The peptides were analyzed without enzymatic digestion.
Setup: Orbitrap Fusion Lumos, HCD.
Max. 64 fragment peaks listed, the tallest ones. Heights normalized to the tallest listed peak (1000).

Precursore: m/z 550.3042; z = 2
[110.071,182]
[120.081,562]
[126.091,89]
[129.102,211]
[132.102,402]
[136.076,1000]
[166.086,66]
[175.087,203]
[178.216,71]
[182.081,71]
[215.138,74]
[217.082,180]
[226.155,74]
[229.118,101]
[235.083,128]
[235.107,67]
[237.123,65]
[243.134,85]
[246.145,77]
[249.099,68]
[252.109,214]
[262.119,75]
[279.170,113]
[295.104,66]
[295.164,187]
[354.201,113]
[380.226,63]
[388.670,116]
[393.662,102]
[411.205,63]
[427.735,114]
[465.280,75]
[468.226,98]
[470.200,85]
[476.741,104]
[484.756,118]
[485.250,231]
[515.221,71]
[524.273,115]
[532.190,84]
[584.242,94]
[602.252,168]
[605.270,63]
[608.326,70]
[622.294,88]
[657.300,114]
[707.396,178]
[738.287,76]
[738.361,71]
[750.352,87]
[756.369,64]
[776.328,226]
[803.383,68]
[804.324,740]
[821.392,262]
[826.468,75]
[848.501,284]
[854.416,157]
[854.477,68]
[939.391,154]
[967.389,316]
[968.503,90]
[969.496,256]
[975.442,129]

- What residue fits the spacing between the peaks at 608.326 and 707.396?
  Observed difference: 99.070. Matching residue: valine (V). Residue mass: 99.068.

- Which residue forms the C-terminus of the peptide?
  Leucine or isoleucine, written L/I.

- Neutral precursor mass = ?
  Take the m/z, subtract 1.00728, multiply what remains by 2, and you get 1098.594 Da.

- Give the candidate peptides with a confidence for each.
  1. NHSRIVFNL (prob. 0.99)

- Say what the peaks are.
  [(120.081, "F immonium"), (132.102, "y1"), (848.501, "y7"), (252.109, "b2"), (110.071, "H immonium"), (707.396, "b6"), (235.083, "b2-17"), (484.756, "b8^2"), (427.735, "b7^2"), (354.201, "b6^2"), (229.118, "y2-17"), (968.503, "b8"), (246.145, "y2"), (608.326, "b5")]

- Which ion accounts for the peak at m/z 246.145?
  m/z: 246.145 | Ion: y2 | Description: the last 2 residues (NL), charge 1+